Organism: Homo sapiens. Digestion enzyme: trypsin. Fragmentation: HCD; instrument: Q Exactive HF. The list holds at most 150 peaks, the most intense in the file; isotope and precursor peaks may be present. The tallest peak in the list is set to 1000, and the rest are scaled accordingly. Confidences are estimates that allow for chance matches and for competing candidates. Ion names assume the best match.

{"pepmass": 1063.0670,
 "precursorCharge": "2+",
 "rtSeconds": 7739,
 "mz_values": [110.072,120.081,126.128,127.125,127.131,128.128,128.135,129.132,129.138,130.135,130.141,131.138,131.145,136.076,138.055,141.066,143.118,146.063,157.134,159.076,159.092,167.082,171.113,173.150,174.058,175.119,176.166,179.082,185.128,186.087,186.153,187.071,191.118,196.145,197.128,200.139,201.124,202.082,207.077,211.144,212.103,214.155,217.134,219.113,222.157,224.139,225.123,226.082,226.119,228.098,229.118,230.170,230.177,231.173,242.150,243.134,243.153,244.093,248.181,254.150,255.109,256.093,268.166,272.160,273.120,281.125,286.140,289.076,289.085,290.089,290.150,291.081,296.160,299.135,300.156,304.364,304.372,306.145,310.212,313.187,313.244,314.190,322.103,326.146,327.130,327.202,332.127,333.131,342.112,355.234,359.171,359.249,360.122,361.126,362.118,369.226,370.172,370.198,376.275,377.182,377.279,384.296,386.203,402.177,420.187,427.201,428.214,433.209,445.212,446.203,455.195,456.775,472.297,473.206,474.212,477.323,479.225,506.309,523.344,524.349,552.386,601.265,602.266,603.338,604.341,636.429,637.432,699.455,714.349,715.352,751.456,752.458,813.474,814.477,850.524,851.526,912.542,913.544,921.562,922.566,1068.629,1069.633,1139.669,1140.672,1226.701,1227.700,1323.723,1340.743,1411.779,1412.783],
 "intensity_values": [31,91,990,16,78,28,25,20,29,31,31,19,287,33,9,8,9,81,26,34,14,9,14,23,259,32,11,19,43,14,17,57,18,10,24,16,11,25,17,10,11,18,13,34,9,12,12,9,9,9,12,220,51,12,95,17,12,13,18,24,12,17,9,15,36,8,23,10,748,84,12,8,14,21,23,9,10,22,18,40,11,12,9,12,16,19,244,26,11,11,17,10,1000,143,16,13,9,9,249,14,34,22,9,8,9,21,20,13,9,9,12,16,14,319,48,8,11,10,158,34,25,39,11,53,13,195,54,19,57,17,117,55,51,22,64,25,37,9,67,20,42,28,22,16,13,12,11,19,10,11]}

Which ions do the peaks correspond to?
376.275 = y1; 523.344 = y2; 636.429 = y3; 751.456 = y4; 850.524 = y5; 921.562 = y6; 1068.629 = y7; 1139.669 = y8; 1226.701 = y9; 1340.743 = y10; 1411.779 = y11; 174.058 = b1; 289.085 = b2; 360.122 = b3; 473.206 = b4; 601.265 = b5; 714.349 = b6; 359.249 = y1-NH3; 1323.723 = y10-NH3; 342.112 = b3-H2O; 455.195 = b4-H2O; 146.063 = a1; 332.127 = a3; 445.212 = a4; 141.066 = int(SA-H2O); 143.118 = int(AV-CO); 157.134 = int(AL-CO); 159.076 = int(SA); 171.113 = int(AV); 185.128 = int(AL); 186.087 = int(AN); 187.071 = int(DA); 191.118 = int(AF-CO); 201.124 = int(DL-CO); 202.082 = int(NS); 214.155 = int(LQ-CO); 219.113 = int(AF); 229.118 = int(DL); 242.150 = int(LQ); 255.109 = int(ANS-H2O); 273.120 = int(ANS); 286.140 = int(AVD); 290.150 = int(AFA); 300.156 = int(DAL); 306.145 = int(SAF); 313.187 = int(ALQ); 355.234 = int(LQL); 377.182 = int(SAFA); 386.203 = int(LANS); 420.187 = int(NSAF); 428.214 = int(DALQ); 433.209 = int(FAVD); 120.081 = imm. F; 230.170 = tag ion; 126.128 = reporter ion; 127.125 = reporter ion; 127.131 = reporter ion; 128.128 = reporter ion; 128.135 = reporter ion; 129.132 = reporter ion; 129.138 = reporter ion; 130.135 = reporter ion; 130.141 = reporter ion; 131.138 = reporter ion; 131.145 = reporter ion; 231.173 = tag ion isotope; 243.153 = int(LQ) isotope; 290.089 = b2 isotope; 314.190 = int(ALQ) isotope; 333.131 = a3 isotope; 361.126 = b3 isotope; 377.279 = y1 isotope; 474.212 = b4 isotope; 524.349 = y2 isotope; 602.266 = b5 isotope; 637.432 = y3 isotope; 715.352 = b6 isotope; 752.458 = y4 isotope; 851.526 = y5 isotope; 922.566 = y6 isotope; 1069.633 = y7 isotope; 1140.672 = y8 isotope; 1227.700 = y9 isotope; 1412.783 = y11 isotope

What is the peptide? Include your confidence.
[+42.0106]-MDALQLANSAFAVDLFK[+229.1629]
Certainty: 99%